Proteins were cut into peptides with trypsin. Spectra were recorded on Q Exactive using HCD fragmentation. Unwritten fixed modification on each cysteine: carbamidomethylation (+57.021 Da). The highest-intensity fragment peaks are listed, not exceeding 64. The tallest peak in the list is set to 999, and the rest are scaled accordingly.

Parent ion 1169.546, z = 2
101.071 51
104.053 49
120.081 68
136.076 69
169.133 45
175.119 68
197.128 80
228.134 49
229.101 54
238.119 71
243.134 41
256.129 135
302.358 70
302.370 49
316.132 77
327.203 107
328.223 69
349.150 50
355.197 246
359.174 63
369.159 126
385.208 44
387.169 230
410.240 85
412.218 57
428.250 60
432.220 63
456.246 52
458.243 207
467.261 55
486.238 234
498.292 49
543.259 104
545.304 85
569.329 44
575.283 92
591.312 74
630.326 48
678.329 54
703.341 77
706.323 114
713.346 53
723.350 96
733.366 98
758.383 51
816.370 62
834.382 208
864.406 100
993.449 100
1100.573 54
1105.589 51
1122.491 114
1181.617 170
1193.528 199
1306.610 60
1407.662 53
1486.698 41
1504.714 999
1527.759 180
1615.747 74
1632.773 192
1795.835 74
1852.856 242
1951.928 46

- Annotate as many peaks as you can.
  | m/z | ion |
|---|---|
| 175.12 | y1 +R |
| 432.22 | y3 +QE |
| 545.30 | y4 +L |
| 733.37 | y6 +GM |
| 864.41 | y7 +M |
| 993.45 | y8 +E |
| 1122.49 | y9 +E |
| 1193.53 | y10 +A |
| 1306.61 | y11 +L |
| 1407.66 | y12 +T |
| 1504.71 | y13 +P |
| 1632.77 | y14 +Q |
| 1795.84 | y15 +Y |
| 1852.86 | y16 +G |
| 1951.93 | y17 +V |
| 229.10 | b2 +MP |
| 316.13 | b3 +S |
| 387.17 | b4 +A |
| 486.24 | b5 +V |
| 543.26 | b6 +G |
| 706.32 | b7 +Y |
| 834.38 | b8 +Q |
| 1486.70 | y13-H2O |
| 1615.75 | y14-NH3 |
| 369.16 | b4-H2O |
| 816.37 | b8-H2O |
| 359.17 | a4 |
| 458.24 | a5 |
| 678.33 | a7 |
| 228.13 | internal AVG |
| 238.12 | internal PSA-H2O |
| 256.13 | internal PSA |
| 349.15 | internal GYQ |
| 355.20 | internal PSAV |
| 412.22 | internal PSAVG |
| 575.28 | internal PSAVGY |
| 101.07 | Imm-Q |
| 104.05 | Imm-M |
| 136.08 | Imm-Y |

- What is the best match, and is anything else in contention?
  MPSAVGYQPTLAEEMGMLQER 0.99

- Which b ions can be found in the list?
  b2, b3, b4, b5, b6, b7 and b8.

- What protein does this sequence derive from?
  ATP synthase subunit beta (atpD, Q5ZRA1), residues 260 to 280.

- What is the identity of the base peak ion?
  m/z 1504.714 is identified as y13, representing the last 13 residues (PTLAEEMGMLQER), charge 1+.

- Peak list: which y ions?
  y1, y3, y4, y6, y7, y8, y9, y10, y11, y12, y13, y14, y15, y16 and y17.